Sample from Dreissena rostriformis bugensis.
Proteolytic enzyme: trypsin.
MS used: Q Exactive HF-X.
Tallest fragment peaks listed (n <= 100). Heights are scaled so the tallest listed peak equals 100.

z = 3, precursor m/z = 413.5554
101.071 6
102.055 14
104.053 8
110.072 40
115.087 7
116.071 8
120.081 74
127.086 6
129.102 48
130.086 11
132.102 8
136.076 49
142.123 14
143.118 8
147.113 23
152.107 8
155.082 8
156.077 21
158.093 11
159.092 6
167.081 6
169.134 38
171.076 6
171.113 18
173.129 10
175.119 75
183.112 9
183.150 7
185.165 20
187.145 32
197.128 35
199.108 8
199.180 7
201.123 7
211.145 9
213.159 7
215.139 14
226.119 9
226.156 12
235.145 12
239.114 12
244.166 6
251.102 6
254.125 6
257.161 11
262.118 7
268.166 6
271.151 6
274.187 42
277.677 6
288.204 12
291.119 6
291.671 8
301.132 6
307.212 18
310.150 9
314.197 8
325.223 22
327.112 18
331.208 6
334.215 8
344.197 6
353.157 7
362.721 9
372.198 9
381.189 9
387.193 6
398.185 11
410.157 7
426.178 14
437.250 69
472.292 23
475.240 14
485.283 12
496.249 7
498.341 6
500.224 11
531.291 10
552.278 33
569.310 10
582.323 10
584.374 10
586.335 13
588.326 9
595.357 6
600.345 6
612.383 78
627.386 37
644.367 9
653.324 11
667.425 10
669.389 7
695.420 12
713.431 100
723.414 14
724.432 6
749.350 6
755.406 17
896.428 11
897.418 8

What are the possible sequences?
KPVFNTDYVR
Reliability: high

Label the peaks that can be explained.
- y1, 175.12
- F immonium, 120.08
- y3, 437.25
- Y immonium, 136.08
- y2, 274.19
- y4, 552.28
- b4, 472.29
- b3, 325.22
- b3-H2O, 307.21
- b5, 586.34
- b2, 226.16
- y7-H2O, 896.43
- y1-NH3, 158.09
- y2-NH3, 257.16
- y5, 653.32
- b5-NH3, 569.31
- y7-NH3, 897.42
- b6++, 344.20
- y6-H2O, 749.35

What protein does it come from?
Choice-of-anchor I domain-containing protein (DPMN_115196, A0A9D4KM07, Dreissena polymorpha), residues 435 to 444.

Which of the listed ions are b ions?
b2, b3, b4, b5 and b6.